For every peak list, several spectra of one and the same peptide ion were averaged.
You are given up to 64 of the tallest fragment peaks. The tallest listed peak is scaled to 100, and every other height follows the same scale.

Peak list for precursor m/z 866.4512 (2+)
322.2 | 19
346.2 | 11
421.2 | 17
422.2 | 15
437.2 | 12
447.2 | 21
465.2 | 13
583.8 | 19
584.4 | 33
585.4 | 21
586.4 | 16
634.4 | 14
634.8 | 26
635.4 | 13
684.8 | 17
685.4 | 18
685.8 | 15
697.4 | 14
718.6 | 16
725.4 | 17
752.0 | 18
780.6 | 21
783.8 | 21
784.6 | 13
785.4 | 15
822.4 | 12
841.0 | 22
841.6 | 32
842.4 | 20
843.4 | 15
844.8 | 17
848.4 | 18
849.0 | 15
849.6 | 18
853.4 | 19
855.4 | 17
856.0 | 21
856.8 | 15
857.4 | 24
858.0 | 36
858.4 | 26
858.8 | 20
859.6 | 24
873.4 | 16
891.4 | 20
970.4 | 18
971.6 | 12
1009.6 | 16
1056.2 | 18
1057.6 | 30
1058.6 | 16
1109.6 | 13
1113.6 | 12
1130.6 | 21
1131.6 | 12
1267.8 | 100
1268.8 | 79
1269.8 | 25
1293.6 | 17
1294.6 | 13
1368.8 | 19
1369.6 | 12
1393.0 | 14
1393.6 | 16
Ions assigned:
  1267.8 y11+
  1268.8 y11+ iso1
  584.4 y4+
  841.6 y7+
  1057.6 y9+
  857.4 p-H2O++
  1130.6 b11-H2O+
  447.2 b4-H2O+
  891.4 b8+
  842.4 y7+ iso1
  322.2 y2+
  1368.8 y12+
  970.4 y8+
  421.2 y3+
  1058.6 y9+ iso1
  697.4 y5+
  634.4 y11++
  465.2 b4+
  1131.6 b11-H2O+ iso1
  971.6 y8+ iso1
  346.2 b3-H2O+
Ranked matches: {"YTVTPLSEGSLYVFR": "very high, 99%"}
Modified residues: none | Chemical formula: C81H122N18O24

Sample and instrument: Sample species: Danio rerio. Method used for fragmentation: CID. Fragment masses are of low resolution, good to about 0.5 m/z.